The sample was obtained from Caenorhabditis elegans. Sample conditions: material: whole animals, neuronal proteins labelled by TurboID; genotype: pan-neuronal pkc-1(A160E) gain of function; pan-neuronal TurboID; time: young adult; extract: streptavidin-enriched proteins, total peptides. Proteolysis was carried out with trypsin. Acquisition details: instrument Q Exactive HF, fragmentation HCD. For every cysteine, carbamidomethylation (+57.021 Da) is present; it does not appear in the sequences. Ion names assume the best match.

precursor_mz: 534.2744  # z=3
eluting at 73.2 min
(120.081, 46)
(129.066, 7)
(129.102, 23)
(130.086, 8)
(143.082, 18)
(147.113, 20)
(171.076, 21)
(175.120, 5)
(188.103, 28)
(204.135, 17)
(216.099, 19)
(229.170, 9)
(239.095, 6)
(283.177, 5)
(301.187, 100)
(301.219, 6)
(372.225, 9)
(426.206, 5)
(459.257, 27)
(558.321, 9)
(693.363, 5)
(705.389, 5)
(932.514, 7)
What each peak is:
- imm. F, 120.081
- y1-H2O, 129.102
- y1-NH3, 130.086
- y1, 147.113
- a2, 188.103
- y2, 204.135
- b2, 216.099
- y3-H2O, 283.177
- y3, 301.187
- y4, 372.225
- y5, 459.257
- y6, 558.321
- y14^2, 693.363
- y7, 705.389
- y10, 932.514
Leading candidate: NTTSQHGGLFVSAPGK
Confidence: 99%
Mods: none
Chemical formula: C69H109N21O23
Theoretical neutral mass: 1599.8005 Da
Precursor error: +0.5 ppm
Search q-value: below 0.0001
Organism: Caenorhabditis elegans
Residues whose order the peaks leave open: N1-T2, T3-H6, G7-L9